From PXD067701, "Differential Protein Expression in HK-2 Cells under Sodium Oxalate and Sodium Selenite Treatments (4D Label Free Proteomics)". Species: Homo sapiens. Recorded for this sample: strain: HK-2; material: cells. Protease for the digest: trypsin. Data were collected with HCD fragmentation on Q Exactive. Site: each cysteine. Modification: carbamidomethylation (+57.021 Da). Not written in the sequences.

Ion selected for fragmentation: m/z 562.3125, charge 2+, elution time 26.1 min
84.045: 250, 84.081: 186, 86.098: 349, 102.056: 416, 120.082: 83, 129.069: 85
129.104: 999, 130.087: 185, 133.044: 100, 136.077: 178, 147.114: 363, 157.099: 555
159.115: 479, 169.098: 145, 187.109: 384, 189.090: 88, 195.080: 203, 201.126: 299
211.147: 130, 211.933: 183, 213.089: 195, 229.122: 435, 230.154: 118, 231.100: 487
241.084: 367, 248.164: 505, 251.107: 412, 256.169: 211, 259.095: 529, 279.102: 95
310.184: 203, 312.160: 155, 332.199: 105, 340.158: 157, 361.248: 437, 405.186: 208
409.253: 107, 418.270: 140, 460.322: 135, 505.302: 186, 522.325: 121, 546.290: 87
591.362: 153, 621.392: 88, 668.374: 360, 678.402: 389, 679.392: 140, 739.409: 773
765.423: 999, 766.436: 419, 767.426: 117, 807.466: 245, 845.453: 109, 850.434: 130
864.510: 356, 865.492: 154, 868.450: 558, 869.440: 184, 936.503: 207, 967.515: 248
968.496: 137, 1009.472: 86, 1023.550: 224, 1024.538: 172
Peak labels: 147.11: y1 +K | 248.16: y2 +T | 361.25: y3 +L | 418.27: y4 +G | 505.30: y5 +S | 668.37: y6 +Y | 739.41: y7 +A | 868.45: y8 +E | 967.52: y9 +V | 157.10: b2 +GV | 256.17: b3 +V | 130.09: y1-NH3 | 230.15: y2-H2O | 850.43: y8-H2O | 129.10: a2 | 84.05: immonium E-H2O | 84.08: immonium K-NH3 | 86.10: immonium L/I | 102.06: immonium E | 136.08: immonium Y
Sequence: GVVEAYSGLTK, confident
Mods: none | Formula: C50H82N12O17 | Calculated monoisotopic mass: 1122.5921 Da | Bond coverage: 9 of 10 | Stretches of unproven order: G1-V2